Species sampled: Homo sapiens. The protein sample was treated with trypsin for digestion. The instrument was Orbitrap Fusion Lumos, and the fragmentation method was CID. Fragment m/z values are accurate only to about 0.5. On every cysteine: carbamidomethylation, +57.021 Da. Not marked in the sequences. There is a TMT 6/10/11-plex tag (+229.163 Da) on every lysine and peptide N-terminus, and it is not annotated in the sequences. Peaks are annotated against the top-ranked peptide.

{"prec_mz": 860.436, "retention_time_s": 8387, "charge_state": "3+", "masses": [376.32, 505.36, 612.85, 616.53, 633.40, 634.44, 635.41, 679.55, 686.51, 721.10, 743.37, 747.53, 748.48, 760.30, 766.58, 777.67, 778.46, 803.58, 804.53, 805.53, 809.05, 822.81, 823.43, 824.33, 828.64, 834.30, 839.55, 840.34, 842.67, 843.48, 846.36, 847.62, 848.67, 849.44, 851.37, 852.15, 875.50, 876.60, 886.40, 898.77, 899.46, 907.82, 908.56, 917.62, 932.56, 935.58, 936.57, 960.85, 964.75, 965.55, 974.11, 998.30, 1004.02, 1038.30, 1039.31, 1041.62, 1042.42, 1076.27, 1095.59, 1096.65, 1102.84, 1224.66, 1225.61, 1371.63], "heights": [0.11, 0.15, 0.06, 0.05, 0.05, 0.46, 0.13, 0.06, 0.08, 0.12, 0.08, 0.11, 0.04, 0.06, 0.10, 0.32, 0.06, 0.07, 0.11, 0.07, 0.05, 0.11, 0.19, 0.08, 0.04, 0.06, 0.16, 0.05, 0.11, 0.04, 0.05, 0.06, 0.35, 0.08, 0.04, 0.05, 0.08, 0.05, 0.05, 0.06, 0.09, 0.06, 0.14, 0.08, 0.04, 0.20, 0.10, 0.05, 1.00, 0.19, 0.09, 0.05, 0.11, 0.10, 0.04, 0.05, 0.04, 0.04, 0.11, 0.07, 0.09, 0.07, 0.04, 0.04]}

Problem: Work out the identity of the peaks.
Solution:
376.32 y1 +K
505.36 y2 +E
747.53 y4 +LE
848.67 y5 +T
935.58 y6 +S
743.37 y10(2+)
804.53 b5
875.50 b6 +A
932.56 b7 +G
1095.59 b8 +Y
1224.66 b9 +E
612.85 b9(2+)
1371.63 b10 +F
686.51 b10(2+)
766.58 b11(2+) +C
822.81 b12(2+) +I
917.62 y6-H2O
634.44 y3 or b3
964.75 b15-H2O(2+) or y15-H2O(2+)
1038.30 b16(2+) or y16-H2O(2+)
1102.84 b17(2+) or y17-H2O(2+)
748.48 y4 iso1
805.53 b5 iso1
876.60 b6 iso1
936.57 y6 iso1
1096.65 b8 iso1
1225.61 b9 iso1

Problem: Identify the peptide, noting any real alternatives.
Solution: QEFAVAGYEFCISTLEEK [90%]

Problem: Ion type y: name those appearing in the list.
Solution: y1, y2, y4, y5, y6 and y10.

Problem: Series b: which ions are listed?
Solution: b5, b6, b7, b8, b9, b10, b11 and b12.

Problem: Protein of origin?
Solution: Tetratricopeptide repeat protein 19, mitochondrial (TTC19, Q6DKK2), residues 195 to 212.

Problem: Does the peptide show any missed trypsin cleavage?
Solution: Missed cleavages: none.